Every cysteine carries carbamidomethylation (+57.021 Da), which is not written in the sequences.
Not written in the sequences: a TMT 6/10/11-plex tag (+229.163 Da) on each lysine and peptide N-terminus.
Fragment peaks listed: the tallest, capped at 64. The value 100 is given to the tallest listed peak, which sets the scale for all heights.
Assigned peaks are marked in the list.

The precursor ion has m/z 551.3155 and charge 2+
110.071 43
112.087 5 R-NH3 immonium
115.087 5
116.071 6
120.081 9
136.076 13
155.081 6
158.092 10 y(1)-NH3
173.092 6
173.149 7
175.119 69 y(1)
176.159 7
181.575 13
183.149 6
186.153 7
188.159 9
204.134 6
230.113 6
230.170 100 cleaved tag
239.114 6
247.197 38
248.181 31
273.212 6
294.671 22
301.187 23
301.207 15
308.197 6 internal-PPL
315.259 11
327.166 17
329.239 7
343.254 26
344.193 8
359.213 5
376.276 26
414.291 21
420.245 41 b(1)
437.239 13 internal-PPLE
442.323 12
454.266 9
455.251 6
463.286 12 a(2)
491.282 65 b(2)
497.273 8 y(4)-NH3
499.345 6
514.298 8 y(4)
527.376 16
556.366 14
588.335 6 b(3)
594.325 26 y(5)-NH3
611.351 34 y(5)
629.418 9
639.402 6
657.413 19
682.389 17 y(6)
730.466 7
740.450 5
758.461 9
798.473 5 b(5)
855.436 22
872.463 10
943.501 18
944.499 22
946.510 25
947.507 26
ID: W(kyn)APPLER
Probability correct: 0.90
PTMs: oxidation to kynurenine on W1
Elemental formula: C48[13C]4H81N12[15N]O13
Monoisotopic mass: 1100.6181 Da
Share of listed intensity explained: 40%
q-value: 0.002
Neutral mass: 1100.616 Da
Order taken from the database: P4-L5

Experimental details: The biological source of the sample is Mus musculus. Sample details: strain: C57BL/6J background; material: hippocampus; time: postnatal day 20; extract: total proteome (phospho-enrichment flow-through), high-pH reversed-phase fraction; tmt mix: 5 control and 5 Ndr1/2 double knockout hippocampi; fraction: high-pH fraction 4. Protein digestion was performed with trypsin. Instrument: Orbitrap Eclipse; fragmentation: HCD.